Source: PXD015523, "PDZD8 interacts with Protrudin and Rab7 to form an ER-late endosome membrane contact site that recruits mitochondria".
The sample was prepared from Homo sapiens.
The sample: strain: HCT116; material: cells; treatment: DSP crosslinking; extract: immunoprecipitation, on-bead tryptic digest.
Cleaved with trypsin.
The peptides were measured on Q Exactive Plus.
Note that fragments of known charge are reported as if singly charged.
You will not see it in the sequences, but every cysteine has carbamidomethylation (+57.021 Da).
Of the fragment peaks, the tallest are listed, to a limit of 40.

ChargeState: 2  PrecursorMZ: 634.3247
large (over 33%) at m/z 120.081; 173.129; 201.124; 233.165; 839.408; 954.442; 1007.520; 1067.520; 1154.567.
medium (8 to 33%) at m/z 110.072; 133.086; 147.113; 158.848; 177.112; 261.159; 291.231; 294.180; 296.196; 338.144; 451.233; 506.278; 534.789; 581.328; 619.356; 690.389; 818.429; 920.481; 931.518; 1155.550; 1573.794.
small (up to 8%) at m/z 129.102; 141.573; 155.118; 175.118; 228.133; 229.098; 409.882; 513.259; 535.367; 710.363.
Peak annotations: imm. F at 120.081, y1-H2O+ at 129.102, y1+ at 147.113, a2+ at 173.129, b2+ at 201.124, internal LF-CO at 233.165, internal LF at 261.159, y2+ at 294.180, b3-H2O+ at 296.196, y5+ at 581.328, y6+ at 710.363, y7+ at 839.408, y8+ at 954.442, y9+ at 1067.520, y10+ at 1154.567
Possible peptides:
1. LSLDEESSLFK (99%)
Modifications: none | Monoisotopic mass: 1266.6343 Da | Precursor error: +0.4 ppm | Share of listed intensity explained: 63% | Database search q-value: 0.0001 | Source protein: Trafficking kinesin-binding protein 2 (TRAK2, O60296) | Organism: Homo sapiens | Precursor neutral mass: 1266.635 Da